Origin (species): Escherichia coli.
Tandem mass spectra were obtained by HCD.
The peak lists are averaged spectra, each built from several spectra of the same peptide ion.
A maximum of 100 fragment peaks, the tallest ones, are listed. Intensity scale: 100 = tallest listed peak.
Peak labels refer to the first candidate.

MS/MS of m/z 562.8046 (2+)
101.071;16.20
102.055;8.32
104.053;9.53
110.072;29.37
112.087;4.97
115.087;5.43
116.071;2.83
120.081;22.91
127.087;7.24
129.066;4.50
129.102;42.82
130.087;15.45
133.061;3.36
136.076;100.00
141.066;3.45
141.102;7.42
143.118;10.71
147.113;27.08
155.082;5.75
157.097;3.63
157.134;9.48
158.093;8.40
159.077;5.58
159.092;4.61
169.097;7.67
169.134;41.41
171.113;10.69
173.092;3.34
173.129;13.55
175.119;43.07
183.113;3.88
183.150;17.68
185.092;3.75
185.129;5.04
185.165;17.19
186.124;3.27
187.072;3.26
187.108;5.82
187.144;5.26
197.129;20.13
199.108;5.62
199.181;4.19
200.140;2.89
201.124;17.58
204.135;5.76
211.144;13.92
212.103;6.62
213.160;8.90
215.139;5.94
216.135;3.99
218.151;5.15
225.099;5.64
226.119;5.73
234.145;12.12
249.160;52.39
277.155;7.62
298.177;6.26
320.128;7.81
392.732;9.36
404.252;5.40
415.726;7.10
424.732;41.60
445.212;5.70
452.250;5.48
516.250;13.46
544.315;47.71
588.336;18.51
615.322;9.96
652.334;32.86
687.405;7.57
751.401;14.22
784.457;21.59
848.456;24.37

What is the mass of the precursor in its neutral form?
The m/z less the proton mass (1.00728), all multiplied by 2, is 1123.595 Da.

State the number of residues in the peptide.
It contains 10 residues.

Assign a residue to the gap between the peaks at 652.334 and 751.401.
The spacing comes out at 99.067. That corresponds to valine (V), residue mass 99.068.

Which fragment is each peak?
104.05: imm M
129.10: y1-H2O
130.09: y1-NH3
136.08: imm Y
147.11: y1
216.14: y2-H2O
234.15: y2
249.16: a2
277.16: b2
298.18: int(PVT)
320.13: int(TM[Oxidation]A)
392.73: y8-CH4SO²⁺
404.25: y4
415.73: y8-H2O²⁺
424.73: y8²⁺
445.21: int(PVTM[Oxidation])
516.25: int(PVTM[Oxidation]A)
588.34: y6-CH4SO
615.32: int(PVTM[Oxidation]AV)
652.33: y6
687.41: y7-CH4SO
751.40: y7
784.46: y8-CH4SO
848.46: y8

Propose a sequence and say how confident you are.
LYPVTM[Oxidation]AVSK - almost certain, 99%

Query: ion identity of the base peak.
The annotation at m/z 136.076 is imm Y, which stands for the immonium ion of tyrosine.